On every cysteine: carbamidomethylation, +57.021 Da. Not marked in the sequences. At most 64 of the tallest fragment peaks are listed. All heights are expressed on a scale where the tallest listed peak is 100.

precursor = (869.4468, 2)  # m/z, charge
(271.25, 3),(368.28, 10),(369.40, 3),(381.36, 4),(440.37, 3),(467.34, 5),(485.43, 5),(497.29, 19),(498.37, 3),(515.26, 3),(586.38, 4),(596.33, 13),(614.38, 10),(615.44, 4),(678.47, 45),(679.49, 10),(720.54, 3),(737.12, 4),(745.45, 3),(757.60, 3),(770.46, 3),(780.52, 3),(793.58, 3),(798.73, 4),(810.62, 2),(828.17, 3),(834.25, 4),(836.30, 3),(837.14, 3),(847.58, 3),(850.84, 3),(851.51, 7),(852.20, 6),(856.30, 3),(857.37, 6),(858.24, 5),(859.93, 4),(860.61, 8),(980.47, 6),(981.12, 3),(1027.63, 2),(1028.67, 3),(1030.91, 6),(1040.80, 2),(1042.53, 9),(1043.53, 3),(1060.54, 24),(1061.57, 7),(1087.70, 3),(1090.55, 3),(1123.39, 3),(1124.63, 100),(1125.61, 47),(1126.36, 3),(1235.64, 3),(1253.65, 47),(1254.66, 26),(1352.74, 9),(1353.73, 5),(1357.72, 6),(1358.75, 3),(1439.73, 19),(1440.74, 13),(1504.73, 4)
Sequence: AAGVSVEPYWPSLFSK
Estimated confidence: high
Alternatives: none
Modified residues: none
Elemental formula: C83H120N18O23
Error: +1.0 ppm
Matched intensity: 77%
Backbone bonds with an ion: 8 of 15
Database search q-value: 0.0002
Order not shown by the fragments: A1-V4, Y9-W10, P11-L13, S15-K16
Identified fragments:
ion	m/z
a4	271.25
b5-H2O	368.28
b5-H2O 13C	369.40
y3	381.36
b6-H2O	467.34
b6	485.43
a7	586.38
b7-H2O	596.33
b7	614.38
b7 13C	615.44
y6	678.47
y6 13C	679.49
y12^2	720.54
precursor-H2O^2	860.61
y8	1027.63
b10-H2O	1042.53
b10-H2O 13C	1043.53
b10	1060.54
b10 13C	1061.57
y9	1124.63
y9 13C	1125.61
y10-H2O	1235.64
y10	1253.65
y10 13C	1254.66
y11	1352.74
y11 13C	1353.73
b13	1357.72
b13 13C	1358.75
y12	1439.73
y12 13C	1440.74
b14	1504.73

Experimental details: The biological material was derived from Magallana gigas. Sample conditions: material: gill mitochondria; extract: phosphoprotein-enriched mitochondrial proteins. The digestion used trypsin. The fragment scans are low resolution (about ±0.5 m/z).